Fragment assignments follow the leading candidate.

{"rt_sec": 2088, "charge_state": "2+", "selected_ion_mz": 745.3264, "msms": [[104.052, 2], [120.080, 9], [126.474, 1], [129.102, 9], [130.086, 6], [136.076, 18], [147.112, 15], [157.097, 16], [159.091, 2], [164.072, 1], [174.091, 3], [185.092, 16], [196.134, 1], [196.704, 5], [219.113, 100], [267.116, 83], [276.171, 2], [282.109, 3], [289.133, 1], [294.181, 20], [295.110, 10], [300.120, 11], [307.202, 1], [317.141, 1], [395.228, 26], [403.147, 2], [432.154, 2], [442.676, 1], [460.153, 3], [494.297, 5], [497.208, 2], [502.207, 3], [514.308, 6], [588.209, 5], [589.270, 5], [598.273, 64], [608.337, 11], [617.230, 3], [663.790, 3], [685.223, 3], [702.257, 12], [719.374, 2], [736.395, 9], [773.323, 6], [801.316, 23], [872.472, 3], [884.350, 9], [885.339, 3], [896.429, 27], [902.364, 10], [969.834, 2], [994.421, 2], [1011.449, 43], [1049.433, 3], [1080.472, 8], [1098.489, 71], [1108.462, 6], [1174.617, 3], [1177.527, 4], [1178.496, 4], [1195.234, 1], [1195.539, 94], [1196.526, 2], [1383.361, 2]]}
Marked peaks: 147.112: y1 | 294.181: y2 | 395.228: y3 | 494.297: y4 | 608.337: y5 | 736.395: y6 | 896.429: y7 | 1011.449: y8 | 1098.489: y9 | 1195.539: y10 | 598.273: y10^2 | 663.790: y11^2 | 295.110: b2 | 129.102: y1-H2O | 130.086: y1-NH3 | 276.171: y2-H2O | 719.374: y6-NH3 | 994.421: y8-NH3 | 1080.472: y9-H2O | 1177.527: y10-H2O | 589.270: y10-H2O^2 | 267.116: a2 | 157.097: int. PS-CO | 185.092: int. PS | 282.109: int. PSD-H2O | 300.120: int. PSD | 502.207: int. C[+57.0215]QNV | 588.209: int. PSDC[+57.0215]Q | 104.052: imm. M | 120.080: imm. F | 136.076: imm. Y
Match: YMPSDC[+57.0215]QNVTFK (secure, 99%)
Calculated mass: 1488.6377 Da
Precursor mass error: +0.3 ppm
Share of listed intensity explained: 72%
Bond coverage: 11 of 11
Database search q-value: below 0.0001
Source protein: Uncharacterized protein (SMACR_00075, A0A8S8ZJZ7)
Protein positions: 206-217
Observed mass: 1488.638 Da
Order taken from the database: none

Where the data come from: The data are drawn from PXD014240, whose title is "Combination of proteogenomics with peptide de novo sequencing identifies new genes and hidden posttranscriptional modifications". Sample origin: Sordaria macrospora. Recorded for this sample: strain: R19027 (wild type); genotype: wild type; genome: PRJNA391581; material: mycelium; time: 7 days; medium: BMM liquid medium; method: trypsin digestion, pH 8. The protein sample was treated with trypsin for digestion.